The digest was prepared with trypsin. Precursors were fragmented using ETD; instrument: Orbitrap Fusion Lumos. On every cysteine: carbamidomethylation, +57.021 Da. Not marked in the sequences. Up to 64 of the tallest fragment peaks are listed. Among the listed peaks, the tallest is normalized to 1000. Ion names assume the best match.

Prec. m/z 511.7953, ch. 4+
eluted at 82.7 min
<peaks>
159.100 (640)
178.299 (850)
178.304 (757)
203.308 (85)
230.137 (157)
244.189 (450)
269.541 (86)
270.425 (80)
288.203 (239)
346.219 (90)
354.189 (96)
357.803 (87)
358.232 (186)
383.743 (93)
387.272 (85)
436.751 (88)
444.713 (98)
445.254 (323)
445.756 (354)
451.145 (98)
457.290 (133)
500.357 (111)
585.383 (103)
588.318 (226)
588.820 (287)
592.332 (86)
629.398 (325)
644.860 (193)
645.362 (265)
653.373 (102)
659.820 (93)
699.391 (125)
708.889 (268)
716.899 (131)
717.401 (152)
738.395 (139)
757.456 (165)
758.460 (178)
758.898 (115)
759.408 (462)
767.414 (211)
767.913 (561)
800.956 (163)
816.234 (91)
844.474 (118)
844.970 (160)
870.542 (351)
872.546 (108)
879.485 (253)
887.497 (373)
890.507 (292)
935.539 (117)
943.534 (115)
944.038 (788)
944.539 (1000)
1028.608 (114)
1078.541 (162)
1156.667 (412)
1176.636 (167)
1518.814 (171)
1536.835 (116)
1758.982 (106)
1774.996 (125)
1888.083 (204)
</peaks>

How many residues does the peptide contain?
19 residues.

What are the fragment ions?
159.100	z1
230.137	z2
288.203	c3
358.232	z3
387.272	c4
445.254	z8²⁺
445.756	z8²⁺ M+1
500.357	c5
588.318	z11²⁺
588.820	z11²⁺ M+1
592.332	z5
629.398	c6
644.860	z12²⁺
645.362	z12²⁺ M+1
708.889	z13²⁺
757.456	c7
800.956	c15²⁺
844.474	c16²⁺
844.970	c16²⁺ M+1
870.542	c8
879.485	z16²⁺
890.507	z8+H
943.534	z17²⁺
944.038	c18²⁺
944.539	c18²⁺ M+1
1028.608	c10
1156.667	c11
1176.636	z11+H
1758.982	z16+H

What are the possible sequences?
AAKVLEQLTGQTPVFSKAR - 99%

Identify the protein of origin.
Large ribosomal subunit protein uL5 (RPL11, P62913), residues 36 to 54.

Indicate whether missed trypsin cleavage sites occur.
Missed cleavages: 2; C-terminal to K3 and K17.

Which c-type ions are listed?
c3, c4, c5, c6, c7, c8, c10, c11, c15, c16 and c18.